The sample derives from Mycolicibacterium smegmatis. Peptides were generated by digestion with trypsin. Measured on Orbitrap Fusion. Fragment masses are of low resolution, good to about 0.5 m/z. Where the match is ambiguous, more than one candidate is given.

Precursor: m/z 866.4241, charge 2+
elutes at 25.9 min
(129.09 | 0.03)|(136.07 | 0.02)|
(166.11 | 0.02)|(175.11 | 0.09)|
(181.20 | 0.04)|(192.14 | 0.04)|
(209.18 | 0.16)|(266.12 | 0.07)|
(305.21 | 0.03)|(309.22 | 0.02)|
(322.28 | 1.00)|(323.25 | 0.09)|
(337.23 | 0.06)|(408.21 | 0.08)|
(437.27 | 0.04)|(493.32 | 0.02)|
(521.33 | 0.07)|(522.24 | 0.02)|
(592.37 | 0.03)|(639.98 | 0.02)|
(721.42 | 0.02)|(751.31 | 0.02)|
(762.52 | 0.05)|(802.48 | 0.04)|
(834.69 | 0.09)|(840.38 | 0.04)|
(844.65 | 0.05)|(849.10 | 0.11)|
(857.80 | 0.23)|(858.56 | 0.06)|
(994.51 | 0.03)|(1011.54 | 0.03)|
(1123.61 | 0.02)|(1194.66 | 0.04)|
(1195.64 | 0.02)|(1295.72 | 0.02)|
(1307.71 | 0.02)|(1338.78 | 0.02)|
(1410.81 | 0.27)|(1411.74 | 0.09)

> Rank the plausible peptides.
AHGAALAETTSREDFR, probability 99%

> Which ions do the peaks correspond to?
175.11 -> y1+; 181.20 -> a2+; 192.14 -> b2-NH3+; 209.18 -> b2+; 266.12 -> b3+; 305.21 -> y2-NH3+; 309.22 -> a4+; 322.28 -> y2+; 337.23 -> b4+; 408.21 -> b5+; 437.27 -> y3+; 493.32 -> a6+; 521.33 -> b6+; 522.24 -> b6+ M+1; 592.37 -> b7+; 721.42 -> b8+; 762.52 -> y14++; 857.80 -> p-H2O++; 994.51 -> y8-NH3+; 1011.54 -> y8+; 1123.61 -> y9-NH3+; 1194.66 -> y10-NH3+; 1195.64 -> y10-NH3+ M+1; 1295.72 -> b13+; 1307.71 -> y11-NH3+; 1410.81 -> b14+; 1411.74 -> b14+ M+1

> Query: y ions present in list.
y1, y2, y3, y8 and y14.

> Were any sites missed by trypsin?
The chain stayed uncut after R12, which makes 1.